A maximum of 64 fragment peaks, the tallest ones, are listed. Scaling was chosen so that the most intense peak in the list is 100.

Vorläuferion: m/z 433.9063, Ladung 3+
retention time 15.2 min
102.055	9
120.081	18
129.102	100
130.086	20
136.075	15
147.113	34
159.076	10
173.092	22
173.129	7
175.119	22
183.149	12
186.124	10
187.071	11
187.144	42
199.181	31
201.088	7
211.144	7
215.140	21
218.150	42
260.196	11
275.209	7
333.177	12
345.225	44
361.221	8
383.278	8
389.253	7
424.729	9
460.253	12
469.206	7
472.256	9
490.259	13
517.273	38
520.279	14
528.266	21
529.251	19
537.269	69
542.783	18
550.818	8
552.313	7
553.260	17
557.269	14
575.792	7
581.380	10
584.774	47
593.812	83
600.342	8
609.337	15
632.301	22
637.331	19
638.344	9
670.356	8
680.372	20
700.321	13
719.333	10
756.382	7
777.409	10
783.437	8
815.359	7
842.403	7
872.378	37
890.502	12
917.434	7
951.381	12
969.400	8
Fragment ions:
175.12 y1 +R
345.23 y3 +GL
460.25 y4 +D
517.27 y5 +G
632.30 y6 +D
719.33 y7 +S
917.43 y9 +PT
537.27 y10++ +R
593.81 y11++ +I
383.28 b3 +LIR
581.38 b5 +PT
783.44 b7 +SD
528.27 y10-H2O++
199.18 a2
Matches: {"LIRPTSDGDGLR": "secure"}
Formula: C54H94N18O19 | Calculated monoisotopic mass: 1298.6943 Da | Error: +2.2 ppm | Share of listed intensity explained: 32% | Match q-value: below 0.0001 | From protein: TonB-dependent receptor (Celly_1068, F0REU2) | Protein positions: 355-366 | Protein's organism: Cellulophaga lytica | Observed mass: 1298.697 Da | Residues the ladder does not order: P4-T5, G10-L11

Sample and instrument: Species in the dataset: Cellulophaga lytica and Pseudosulfitobacter pseudonitzschiae. Protein cleavage by trypsin. Mass spectrometer: Orbitrap Exploris 480. Fragmentation method: HCD.